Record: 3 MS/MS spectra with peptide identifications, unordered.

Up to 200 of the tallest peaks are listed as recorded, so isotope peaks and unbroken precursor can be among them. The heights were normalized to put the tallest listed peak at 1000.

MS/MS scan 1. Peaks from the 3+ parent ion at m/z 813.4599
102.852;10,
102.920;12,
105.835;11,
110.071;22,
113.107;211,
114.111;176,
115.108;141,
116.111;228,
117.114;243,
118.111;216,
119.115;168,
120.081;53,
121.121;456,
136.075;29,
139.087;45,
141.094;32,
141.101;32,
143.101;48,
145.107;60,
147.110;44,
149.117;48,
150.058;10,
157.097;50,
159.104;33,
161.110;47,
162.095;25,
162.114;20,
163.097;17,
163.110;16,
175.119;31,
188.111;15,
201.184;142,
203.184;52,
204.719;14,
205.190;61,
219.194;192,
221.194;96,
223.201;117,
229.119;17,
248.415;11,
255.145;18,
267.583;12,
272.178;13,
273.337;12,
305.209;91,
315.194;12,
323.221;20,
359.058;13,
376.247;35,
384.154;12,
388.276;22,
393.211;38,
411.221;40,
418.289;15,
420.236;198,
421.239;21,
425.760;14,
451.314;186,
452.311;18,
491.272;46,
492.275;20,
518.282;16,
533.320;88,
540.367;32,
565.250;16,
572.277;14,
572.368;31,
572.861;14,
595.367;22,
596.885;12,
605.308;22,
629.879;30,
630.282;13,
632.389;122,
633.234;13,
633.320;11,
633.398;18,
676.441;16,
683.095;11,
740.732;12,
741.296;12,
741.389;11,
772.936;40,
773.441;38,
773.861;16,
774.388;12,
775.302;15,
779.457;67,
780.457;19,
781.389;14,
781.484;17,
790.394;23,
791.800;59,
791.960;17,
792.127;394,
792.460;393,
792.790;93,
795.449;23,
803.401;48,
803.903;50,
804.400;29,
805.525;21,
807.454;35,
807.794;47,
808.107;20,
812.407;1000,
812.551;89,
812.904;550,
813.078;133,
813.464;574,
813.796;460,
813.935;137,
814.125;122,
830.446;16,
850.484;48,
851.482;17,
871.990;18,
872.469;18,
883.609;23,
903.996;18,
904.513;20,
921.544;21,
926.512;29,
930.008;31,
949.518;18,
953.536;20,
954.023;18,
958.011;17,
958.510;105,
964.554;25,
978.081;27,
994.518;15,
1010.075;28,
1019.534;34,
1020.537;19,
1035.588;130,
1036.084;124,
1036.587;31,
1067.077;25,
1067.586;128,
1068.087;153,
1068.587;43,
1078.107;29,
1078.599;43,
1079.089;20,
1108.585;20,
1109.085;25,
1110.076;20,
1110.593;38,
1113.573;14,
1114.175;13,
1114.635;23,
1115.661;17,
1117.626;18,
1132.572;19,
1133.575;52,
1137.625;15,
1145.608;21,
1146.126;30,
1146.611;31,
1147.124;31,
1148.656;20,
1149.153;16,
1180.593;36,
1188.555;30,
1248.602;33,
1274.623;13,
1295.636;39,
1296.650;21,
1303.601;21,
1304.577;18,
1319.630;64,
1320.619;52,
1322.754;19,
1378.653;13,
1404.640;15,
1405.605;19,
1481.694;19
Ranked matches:
- (itraq8)-DIVFANTDDM(ox)IK(itraq8)K(itraq8) (confidence 99%)
Precursor error: -3.1 ppm
Protein's organism: Phaeodactylum tricornutum
Neutral mass: 2437.358 Da
Matched peaks:
| m/z | ion |
|---|---|
| 451.31 | y1+ |
| 883.61 | y2+ |
| 572.37 | y4++ |
| 629.88 | y5++ |
| 830.45 | y9++ |
| 904.00 | y10++ |
| 953.54 | y11++ |
| 1010.08 | y12++ |
| 420.24 | b1+ |
| 533.32 | b2+ |
| 632.39 | b3+ |
| 779.46 | b4+ |
| 850.48 | b5+ |
| 964.55 | b6+ |
| 1180.59 | b8+ |
| 1295.64 | b9+ |
| 994.52 | b12++ |
| 540.37 | y4-CH4SO++ |
| 871.99 | y10-CH4SO++ |
| 792.13 | parent-CH4SO+++ |
| 807.45 | parent-H2O+++ |
| 305.21 | cleaved tag |
| 113.11 | reporter |
| 114.11 | reporter |
| 115.11 | reporter |
| 116.11 | reporter |
| 117.11 | reporter |
| 118.11 | reporter |
| 119.12 | reporter |
| 121.12 | reporter |
| 421.24 | b1+ iso1 |
| 633.40 | b3+ iso1 |
| 780.46 | b4+ iso1 |
| 792.46 | parent-CH4SO+++ iso1 |
| 792.79 | parent-CH4SO+++ iso2 |
| 807.79 | parent-H2O+++ iso1 |
| 851.48 | b5+ iso1 |
| 1296.65 | b9+ iso1 |

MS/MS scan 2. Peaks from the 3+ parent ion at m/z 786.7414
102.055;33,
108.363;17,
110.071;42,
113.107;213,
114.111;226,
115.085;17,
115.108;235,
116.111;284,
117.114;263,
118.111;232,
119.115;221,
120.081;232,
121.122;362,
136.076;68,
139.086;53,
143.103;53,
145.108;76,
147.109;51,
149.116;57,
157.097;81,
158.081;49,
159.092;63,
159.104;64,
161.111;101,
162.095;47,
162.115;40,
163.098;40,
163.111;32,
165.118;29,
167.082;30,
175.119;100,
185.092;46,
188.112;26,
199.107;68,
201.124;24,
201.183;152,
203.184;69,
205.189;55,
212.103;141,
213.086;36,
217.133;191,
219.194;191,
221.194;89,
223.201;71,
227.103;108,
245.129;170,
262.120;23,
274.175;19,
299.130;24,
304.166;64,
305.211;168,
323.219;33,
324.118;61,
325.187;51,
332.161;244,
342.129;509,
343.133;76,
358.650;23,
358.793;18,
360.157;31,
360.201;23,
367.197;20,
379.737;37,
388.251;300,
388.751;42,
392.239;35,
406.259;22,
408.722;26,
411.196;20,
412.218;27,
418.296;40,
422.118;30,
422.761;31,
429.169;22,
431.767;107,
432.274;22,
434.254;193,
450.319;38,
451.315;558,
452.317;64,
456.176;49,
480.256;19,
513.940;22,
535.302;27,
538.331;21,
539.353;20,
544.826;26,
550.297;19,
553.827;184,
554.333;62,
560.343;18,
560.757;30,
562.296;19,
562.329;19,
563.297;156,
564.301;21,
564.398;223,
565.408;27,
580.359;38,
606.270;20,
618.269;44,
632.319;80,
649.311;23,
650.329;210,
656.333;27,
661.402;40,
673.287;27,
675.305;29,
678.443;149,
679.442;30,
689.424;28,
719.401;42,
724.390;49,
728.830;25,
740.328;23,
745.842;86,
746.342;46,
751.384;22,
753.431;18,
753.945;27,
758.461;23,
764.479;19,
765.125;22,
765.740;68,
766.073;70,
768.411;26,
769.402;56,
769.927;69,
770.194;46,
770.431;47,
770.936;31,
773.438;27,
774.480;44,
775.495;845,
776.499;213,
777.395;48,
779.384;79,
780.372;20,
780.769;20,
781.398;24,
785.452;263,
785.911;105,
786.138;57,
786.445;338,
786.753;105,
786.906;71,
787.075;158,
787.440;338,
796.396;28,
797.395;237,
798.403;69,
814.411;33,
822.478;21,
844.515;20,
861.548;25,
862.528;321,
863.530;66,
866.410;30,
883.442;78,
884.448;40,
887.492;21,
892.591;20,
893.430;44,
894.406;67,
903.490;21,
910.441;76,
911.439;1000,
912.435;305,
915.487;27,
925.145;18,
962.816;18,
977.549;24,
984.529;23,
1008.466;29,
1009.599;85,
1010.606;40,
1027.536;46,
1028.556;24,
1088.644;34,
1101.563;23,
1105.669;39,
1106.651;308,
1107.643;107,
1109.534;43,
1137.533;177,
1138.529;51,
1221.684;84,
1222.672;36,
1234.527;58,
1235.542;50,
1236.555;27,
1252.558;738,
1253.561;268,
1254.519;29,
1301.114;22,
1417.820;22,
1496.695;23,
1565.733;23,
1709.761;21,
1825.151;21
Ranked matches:
- (itraq8)-EESFNPEDPFSPNLK(itraq8) (confidence 99%)
Precursor error: +1.0 ppm
Protein's organism: Phaeodactylum tricornutum
Neutral mass: 2357.202 Da
Matched peaks:
| m/z | ion |
|---|---|
| 451.32 | y1+ |
| 564.40 | y2+ |
| 678.44 | y3+ |
| 775.50 | y4+ |
| 388.25 | y4++ |
| 862.53 | y5+ |
| 431.77 | y5++ |
| 1009.60 | y6+ |
| 1106.65 | y7+ |
| 553.83 | y7++ |
| 1221.68 | y8+ |
| 724.39 | y10++ |
| 434.25 | b1+ |
| 563.30 | b2+ |
| 650.33 | b3+ |
| 797.40 | b4+ |
| 911.44 | b5+ |
| 1137.53 | b7+ |
| 1252.56 | b8+ |
| 379.74 | y4-NH3++ |
| 844.52 | y5-H2O+ |
| 422.76 | y5-H2O++ |
| 1088.64 | y7-H2O+ |
| 544.83 | y7-H2O++ |
| 632.32 | b3-H2O+ |
| 779.38 | b4-H2O+ |
| 893.43 | b5-H2O+ |
| 894.41 | b5-NH3+ |
| 406.26 | a1+ |
| 535.30 | a2+ |
| 769.40 | a4+ |
| 883.44 | a5+ |
| 1109.53 | a7+ |
| 157.10 | int SP-CO |
| 167.08 | int SP-H2O |
| 185.09 | int SP |
| 199.11 | int PE-CO |
| 212.10 | int NP |
| 213.09 | int DP |
| 217.13 | int PF-CO |
| 227.10 | int PE |
| 245.13 | int PF |
| 262.12 | int FN |
| 324.12 | int PED-H2O |
| 325.19 | int PNL |
| 332.16 | int PFS |
| 342.13 | int PED |
| 360.16 | int DPF |
| 412.22 | int SPNL |
| 102.06 | E immonium |
| 305.21 | cleaved tag |
| 113.11 | reporter |
| 114.11 | reporter |
| 115.11 | reporter |
| 116.11 | reporter |
| 117.11 | reporter |
| 118.11 | reporter |
| 119.12 | reporter |
| 121.12 | reporter |
| 343.13 | int PED iso1 |
| 388.75 | y4++ iso1 |
| 452.32 | y1+ iso1 |
| 554.33 | y7++ iso1 |
| 564.30 | b2+ iso1 |
| 679.44 | y3+ iso1 |
| 776.50 | y4+ iso1 |
| 798.40 | b4+ iso1 |
| 863.53 | y5+ iso1 |
| 884.45 | a5+ iso1 |
| 912.44 | b5+ iso1 |
| 1010.61 | y6+ iso1 |
| 1138.53 | b7+ iso1 |
| 1253.56 | b8+ iso1 |

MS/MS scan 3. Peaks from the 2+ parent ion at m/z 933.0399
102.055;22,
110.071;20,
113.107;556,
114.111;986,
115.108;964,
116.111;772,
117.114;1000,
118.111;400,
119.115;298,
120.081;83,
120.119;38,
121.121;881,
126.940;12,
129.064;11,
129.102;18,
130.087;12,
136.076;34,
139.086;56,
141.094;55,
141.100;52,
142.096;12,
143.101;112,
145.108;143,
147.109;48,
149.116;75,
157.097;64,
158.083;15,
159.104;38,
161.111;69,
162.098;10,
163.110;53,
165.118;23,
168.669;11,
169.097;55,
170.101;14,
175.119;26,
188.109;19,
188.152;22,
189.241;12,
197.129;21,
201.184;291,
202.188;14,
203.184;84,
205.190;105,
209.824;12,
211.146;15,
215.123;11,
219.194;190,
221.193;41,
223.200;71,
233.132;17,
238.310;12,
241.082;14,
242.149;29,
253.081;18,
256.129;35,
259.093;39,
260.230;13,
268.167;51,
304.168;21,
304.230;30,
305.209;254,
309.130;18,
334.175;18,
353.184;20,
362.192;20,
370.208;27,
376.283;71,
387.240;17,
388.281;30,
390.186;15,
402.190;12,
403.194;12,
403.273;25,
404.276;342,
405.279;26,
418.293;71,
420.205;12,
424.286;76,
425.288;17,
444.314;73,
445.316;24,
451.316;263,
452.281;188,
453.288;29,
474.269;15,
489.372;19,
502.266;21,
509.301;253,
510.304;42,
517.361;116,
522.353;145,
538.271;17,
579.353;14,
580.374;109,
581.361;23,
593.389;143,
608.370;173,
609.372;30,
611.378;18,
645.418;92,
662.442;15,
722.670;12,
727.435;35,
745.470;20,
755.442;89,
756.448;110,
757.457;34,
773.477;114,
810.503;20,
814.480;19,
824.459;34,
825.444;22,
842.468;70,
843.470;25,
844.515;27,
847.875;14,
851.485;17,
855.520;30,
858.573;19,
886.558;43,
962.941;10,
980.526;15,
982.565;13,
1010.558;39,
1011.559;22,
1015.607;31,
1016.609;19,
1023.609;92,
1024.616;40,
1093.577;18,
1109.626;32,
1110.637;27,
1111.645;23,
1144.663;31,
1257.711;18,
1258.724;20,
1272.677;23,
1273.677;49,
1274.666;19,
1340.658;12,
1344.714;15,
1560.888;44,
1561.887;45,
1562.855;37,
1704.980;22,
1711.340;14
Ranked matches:
- (itraq8)-FGVFSPAVYAAK(itraq8) (confidence 99%)
Precursor error: -3.0 ppm
Protein's organism: Phaeodactylum tricornutum
Neutral mass: 1864.065 Da
Matched peaks:
| m/z | ion |
|---|---|
| 451.32 | y1+ |
| 522.35 | y2+ |
| 593.39 | y3+ |
| 756.45 | y4+ |
| 855.52 | y5+ |
| 1023.61 | y7+ |
| 1257.71 | y9+ |
| 452.28 | b1+ |
| 509.30 | b2+ |
| 608.37 | b3+ |
| 755.44 | b4+ |
| 842.47 | b5+ |
| 1010.56 | b7+ |
| 1109.63 | b8+ |
| 1272.68 | b9+ |
| 824.46 | b5-H2O+ |
| 424.29 | a1+ |
| 580.37 | a3+ |
| 982.57 | a7+ |
| 256.13 | int SPA |
| 268.17 | int PAV |
| 334.18 | int VFS |
| 403.19 | int FSPA |
| 502.27 | int PAVYA |
| 136.08 | Y immonium |
| 305.21 | cleaved tag |
| 113.11 | reporter |
| 114.11 | reporter |
| 115.11 | reporter |
| 116.11 | reporter |
| 117.11 | reporter |
| 118.11 | reporter |
| 119.12 | reporter |
| 120.12 | reporter |
| 121.12 | reporter |
| 425.29 | a1+ iso1 |
| 453.29 | b1+ iso1 |
| 510.30 | b2+ iso1 |
| 609.37 | b3+ iso1 |
| 757.46 | y4+ iso1 |
| 843.47 | b5+ iso1 |
| 1011.56 | b7+ iso1 |
| 1024.62 | y7+ iso1 |
| 1110.64 | b8+ iso1 |
| 1111.65 | b8+ iso2 |
| 1258.72 | y9+ iso1 |

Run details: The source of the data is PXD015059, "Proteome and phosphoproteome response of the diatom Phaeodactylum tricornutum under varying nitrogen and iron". The sample is from Phaeodactylum tricornutum. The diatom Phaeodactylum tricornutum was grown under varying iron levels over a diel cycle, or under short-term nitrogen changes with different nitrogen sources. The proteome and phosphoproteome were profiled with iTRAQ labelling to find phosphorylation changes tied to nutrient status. Peptides were produced with trypsin as the protease. The measurements were made on LTQ Orbitrap Velos.